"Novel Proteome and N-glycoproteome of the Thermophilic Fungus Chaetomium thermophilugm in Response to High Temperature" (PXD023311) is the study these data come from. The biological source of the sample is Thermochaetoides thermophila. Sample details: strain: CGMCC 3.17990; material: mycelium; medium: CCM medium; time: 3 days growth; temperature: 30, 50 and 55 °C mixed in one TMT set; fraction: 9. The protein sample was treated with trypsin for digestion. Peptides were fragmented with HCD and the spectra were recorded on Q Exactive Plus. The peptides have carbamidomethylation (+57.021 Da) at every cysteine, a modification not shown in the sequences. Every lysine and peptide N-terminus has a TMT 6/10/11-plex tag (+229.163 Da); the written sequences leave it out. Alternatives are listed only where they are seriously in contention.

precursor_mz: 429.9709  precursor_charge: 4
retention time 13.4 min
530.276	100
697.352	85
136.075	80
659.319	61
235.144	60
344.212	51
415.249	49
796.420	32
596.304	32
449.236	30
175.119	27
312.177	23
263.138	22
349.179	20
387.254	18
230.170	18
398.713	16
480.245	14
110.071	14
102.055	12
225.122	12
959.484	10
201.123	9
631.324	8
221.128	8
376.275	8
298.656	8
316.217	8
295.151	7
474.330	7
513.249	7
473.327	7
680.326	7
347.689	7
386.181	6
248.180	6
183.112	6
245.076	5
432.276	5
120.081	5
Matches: {"NAN[+0.9840]EVYVTFHHR": "near certain, 99%"}
Calculated monoisotopic mass: 1715.8583 Da | Mass error: -2.2 ppm | Backbone bonds with an ion: 11 of 11 | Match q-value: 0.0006 | Protein: Glucoamylase (CTHT_0002240, G0RZA2) | Measured neutral mass: 1715.854 Da
Marked peaks: [(175.119, "y1"), (312.177, "y2"), (449.236, "y3"), (225.122, "y3^2"), (596.304, "y4"), (298.656, "y4^2"), (697.352, "y5"), (349.179, "y5^2"), (796.420, "y6"), (398.713, "y6^2"), (959.484, "y7"), (480.245, "y7^2"), (344.212, "b1"), (415.249, "b2"), (530.276, "b3"), (659.319, "b4"), (295.151, "y2-NH3"), (680.326, "y5-NH3"), (513.249, "b3-NH3"), (316.217, "a1"), (387.254, "a2"), (631.324, "a4"), (183.112, "int. VT-H2O"), (201.123, "int. VT"), (235.144, "int. VY-CO"), (245.076, "int. N[+0.9840]E"), (263.138, "int. VY"), (386.181, "int. TFH"), (102.055, "Imm-E"), (110.071, "Imm-H"), (120.081, "Imm-F"), (136.075, "Imm-Y"), (230.170, "intact tag")]